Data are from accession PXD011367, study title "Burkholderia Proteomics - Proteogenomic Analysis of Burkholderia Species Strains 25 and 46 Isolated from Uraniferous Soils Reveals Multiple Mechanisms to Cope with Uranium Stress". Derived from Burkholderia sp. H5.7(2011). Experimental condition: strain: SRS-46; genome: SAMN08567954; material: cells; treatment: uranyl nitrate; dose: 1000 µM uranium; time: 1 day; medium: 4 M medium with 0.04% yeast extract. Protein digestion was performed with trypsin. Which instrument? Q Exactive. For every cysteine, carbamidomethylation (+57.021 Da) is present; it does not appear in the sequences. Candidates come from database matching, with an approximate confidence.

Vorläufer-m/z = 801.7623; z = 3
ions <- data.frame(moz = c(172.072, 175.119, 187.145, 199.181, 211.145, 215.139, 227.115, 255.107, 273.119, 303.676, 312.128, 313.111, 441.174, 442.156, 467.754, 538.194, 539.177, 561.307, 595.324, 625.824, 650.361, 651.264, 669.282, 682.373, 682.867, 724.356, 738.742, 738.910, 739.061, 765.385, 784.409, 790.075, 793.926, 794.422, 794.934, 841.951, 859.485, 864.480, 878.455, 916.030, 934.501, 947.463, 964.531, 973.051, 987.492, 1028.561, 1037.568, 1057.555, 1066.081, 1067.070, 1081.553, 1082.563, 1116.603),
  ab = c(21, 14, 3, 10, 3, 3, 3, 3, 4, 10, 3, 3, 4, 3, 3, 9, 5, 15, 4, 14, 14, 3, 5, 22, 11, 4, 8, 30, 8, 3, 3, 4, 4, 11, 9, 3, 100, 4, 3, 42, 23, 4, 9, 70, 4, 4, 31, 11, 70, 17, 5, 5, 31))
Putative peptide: GNTGENLLQLLESRLDNVVYR (99%)
Molecular formula: C103H171N31O35
Monoisotopic mass: 2402.2554 Da
Intensity explained: 75%
Bonds covered: 13 of 20
Neutral mass: 2402.265 Da
Residues whose order the peaks leave open: G1-N2, L8-Q9, S13-L15, N17-Y20
Interpreted peaks:
859.485: y14^2
973.051: y16^2
1066.081: y18^2
916.030: y15^2
1116.603: y19^2
1037.568: y17^2
738.910: y12^2
682.373: y11^2
172.072: b2
561.307: y9^2
175.119: y1
650.361: y5
625.824: y10^2
794.422: y13-NH3^2
1057.555: y18-NH3^2
964.531: y16-NH3^2
669.282: b7-NH3
273.119: b3
1028.561: y17-H2O^2
441.174: b5-H2O
765.385: y6
255.107: b3-H2O
442.156: b5-NH3
312.128: b4-H2O
313.111: b4-NH3